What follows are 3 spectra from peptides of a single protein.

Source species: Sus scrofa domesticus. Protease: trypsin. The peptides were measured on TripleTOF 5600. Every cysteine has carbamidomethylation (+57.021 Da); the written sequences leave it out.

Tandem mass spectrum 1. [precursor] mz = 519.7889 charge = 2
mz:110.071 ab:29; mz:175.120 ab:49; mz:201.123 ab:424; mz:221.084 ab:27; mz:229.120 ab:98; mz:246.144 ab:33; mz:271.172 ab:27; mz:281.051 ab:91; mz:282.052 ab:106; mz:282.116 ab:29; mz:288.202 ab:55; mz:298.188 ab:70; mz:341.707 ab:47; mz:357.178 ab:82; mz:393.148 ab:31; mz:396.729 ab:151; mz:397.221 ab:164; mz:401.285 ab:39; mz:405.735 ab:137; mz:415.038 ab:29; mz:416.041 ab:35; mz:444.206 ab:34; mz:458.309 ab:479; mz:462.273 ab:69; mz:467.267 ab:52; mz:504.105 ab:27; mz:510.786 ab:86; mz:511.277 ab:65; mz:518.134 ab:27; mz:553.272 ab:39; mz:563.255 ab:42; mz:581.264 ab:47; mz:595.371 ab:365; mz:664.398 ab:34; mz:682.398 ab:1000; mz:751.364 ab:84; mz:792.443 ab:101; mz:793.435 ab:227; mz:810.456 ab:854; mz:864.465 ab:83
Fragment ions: 110.07 is immonium H | 175.12 is y1 | 201.12 is a2 | 229.12 is b2 | 271.17 is y2-NH3 | 288.20 is y2 | 298.19 is y5^2 | 341.71 is y6^2 | 357.18 is b3 | 396.73 is y7-H2O^2 | 397.22 is y7-NH3^2 | 401.29 is y3 | 405.74 is y7^2 | 444.21 is b4 | 458.31 is y4 | 462.27 is y8^2 | 510.79 is precursor-H2O^2 | 511.28 is precursor-NH3^2 | 553.27 is a5 | 563.26 is b5-H2O | 581.26 is b5 | 595.37 is y5 | 664.40 is y6-H2O | 682.40 is y6 | 751.36 is b7 | 792.44 is y7-H2O | 793.44 is y7-NH3 | 810.46 is y7 | 864.47 is b8
ID: DIQSHGIIR, probability 99%

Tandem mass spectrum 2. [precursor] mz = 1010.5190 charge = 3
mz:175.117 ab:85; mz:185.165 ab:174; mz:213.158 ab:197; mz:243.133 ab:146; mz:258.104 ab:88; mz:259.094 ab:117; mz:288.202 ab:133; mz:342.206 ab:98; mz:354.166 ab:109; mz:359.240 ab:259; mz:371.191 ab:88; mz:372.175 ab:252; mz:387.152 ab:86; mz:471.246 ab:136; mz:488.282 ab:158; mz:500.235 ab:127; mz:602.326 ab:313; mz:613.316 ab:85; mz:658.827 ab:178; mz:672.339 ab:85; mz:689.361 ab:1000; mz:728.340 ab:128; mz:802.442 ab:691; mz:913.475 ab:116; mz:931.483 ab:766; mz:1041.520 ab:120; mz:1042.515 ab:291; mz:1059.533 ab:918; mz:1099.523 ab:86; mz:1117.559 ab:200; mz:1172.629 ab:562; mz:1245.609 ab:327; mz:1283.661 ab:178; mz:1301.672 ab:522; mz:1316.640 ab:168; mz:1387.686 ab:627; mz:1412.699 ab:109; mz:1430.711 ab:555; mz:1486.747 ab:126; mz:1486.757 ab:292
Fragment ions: 175.12 is y1 | 185.17 is a2 | 213.16 is b2 | 243.13 is int(LE) | 259.09 is int(EE) | 288.20 is y2 | 342.21 is b3 | 354.17 is int(LEE-H2O) | 359.24 is y3 | 371.19 is int(ELQ) | 372.18 is int(LEE) | 387.15 is int(EEQ) | 471.25 is b4 | 488.28 is y4 | 500.24 is int(EELQ) | 602.33 is y5 | 658.83 is b11^2 | 672.34 is y6-NH3 | 689.36 is y6 | 728.34 is b6 | 802.44 is y7 | 913.48 is y8-H2O | 931.48 is y8 | 1041.52 is y9-H2O | 1042.52 is y9-NH3 | 1059.53 is y9 | 1117.56 is b9 | 1172.63 is y10 | 1245.61 is b10 | 1283.66 is y11-H2O | 1301.67 is y11 | 1316.64 is b11 | 1387.69 is b12 | 1412.70 is y12-H2O | 1430.71 is y12 | 1486.76 is b13
ID: LVEEQENKFQAAVLEELQELSNEALR, probability 99%

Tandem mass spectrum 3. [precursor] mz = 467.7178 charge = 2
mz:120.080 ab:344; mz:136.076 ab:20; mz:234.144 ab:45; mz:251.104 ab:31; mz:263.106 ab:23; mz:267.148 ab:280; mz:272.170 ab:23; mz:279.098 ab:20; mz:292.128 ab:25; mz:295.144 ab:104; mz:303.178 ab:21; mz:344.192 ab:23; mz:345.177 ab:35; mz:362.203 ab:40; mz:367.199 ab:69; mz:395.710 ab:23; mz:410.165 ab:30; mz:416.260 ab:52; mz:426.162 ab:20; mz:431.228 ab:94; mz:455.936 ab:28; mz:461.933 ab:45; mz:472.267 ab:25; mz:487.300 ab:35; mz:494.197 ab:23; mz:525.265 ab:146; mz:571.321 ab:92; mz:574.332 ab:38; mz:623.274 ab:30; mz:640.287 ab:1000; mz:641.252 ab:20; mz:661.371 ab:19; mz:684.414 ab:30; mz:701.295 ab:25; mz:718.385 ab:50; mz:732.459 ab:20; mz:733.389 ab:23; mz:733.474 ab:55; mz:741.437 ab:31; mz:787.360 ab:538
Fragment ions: 120.08 is immonium F | 136.08 is immonium Y | 234.14 is y2 | 251.10 is int(DY-CO) | 267.15 is a2 | 279.10 is int(DY) | 292.13 is int(YQ) | 295.14 is b2 | 344.19 is y3-H2O | 345.18 is y3-NH3 | 362.20 is y3 | 410.17 is b3 | 426.16 is int(FDY) | 525.27 is y4 | 640.29 is y5 | 701.30 is b5 | 787.36 is y6
ID: FFDYQSK, probability 99%

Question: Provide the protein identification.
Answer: F-actin-capping protein subunit alpha (CAPZA3, A0A8D0M9B4).

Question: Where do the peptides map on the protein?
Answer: FFDYQSK (83-89), DIQSHGIIR (103-111), LVEEQENKFQAAVLEELQELSNEALR (227-252).

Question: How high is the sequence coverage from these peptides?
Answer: Together they cover 42 out of 298 residues (14%).